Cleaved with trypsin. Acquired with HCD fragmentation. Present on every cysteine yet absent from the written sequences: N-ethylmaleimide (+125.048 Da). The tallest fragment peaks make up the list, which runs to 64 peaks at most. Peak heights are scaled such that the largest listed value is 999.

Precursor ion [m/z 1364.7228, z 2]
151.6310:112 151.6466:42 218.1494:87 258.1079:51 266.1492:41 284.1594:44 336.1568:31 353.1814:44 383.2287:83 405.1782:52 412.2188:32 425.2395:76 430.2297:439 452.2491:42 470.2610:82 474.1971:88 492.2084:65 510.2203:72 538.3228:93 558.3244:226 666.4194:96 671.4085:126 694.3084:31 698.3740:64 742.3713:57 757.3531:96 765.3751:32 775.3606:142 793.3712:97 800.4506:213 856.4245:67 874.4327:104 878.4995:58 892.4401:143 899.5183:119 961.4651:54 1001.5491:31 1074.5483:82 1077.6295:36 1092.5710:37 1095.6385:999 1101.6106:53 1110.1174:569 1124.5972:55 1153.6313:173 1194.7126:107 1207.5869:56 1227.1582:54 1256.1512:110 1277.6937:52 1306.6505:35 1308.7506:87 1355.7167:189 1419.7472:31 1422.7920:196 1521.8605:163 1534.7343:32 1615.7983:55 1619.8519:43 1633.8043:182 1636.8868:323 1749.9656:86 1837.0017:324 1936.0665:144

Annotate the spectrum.
218.1494 y2, 258.1079 b3-H2O, 266.1492 internal PSV-H2O, 284.1594 internal PSV, 336.1568 internal STF, 383.2287 internal PSVV, 405.1782 b4-H2O, 412.2188 y4-H2O, 425.2395 internal PVVE, 430.2297 y4, 470.2610 internal PSVVS, 492.2084 b5-H2O, 510.2203 b5, 538.3228 internal PVVEI, 558.3244 y5, 666.4194 internal PVVEIK, 671.4085 y6, 694.3084 b7, 765.3751 a8, 775.3606 b8-H2O, 793.3712 b8, 800.4506 y7, 874.4327 b9-H2O, 892.4401 b9, 899.5183 y8, 961.4651 b10-H2O, 1074.5483 b11-H2O, 1077.6295 y10-H2O, 1095.6385 y10, 1101.6106 y21-NH3 2+, 1110.1174 y21 2+, 1153.6313 y22 2+, 1194.7126 y11, 1207.5869 b12, 1227.1582 y23 2+, 1256.1512 b24 2+, 1277.6937 y24 2+, 1306.6505 b13, 1308.7506 y12, 1355.7167 parent-H2O 2+, 1422.7920 y13, 1521.8605 y14, 1534.7343 b15, 1615.7983 b16-H2O, 1619.8519 y15-NH3, 1633.8043 b16, 1636.8868 y15, 1749.9656 y16, 1837.0017 y17, 1936.0665 y18

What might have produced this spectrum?
SSTFSPSVVSIDVNNVPVVEIKPDAK
Match probability: 99%

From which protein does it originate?
BY PROTMAP: gi|472584903|gb|EMS22478.1| tRNA binding protein [Rhodosporidium toruloides NP11] gi|647400962|emb|CDR46849.1| RHTO0S13e02520g1_1 [Rhodosporidium toruloides] (FGENESH: predicted gene_16.162, A0A0K3CS06, Rhodotorula toruloides), residues 164 to 189.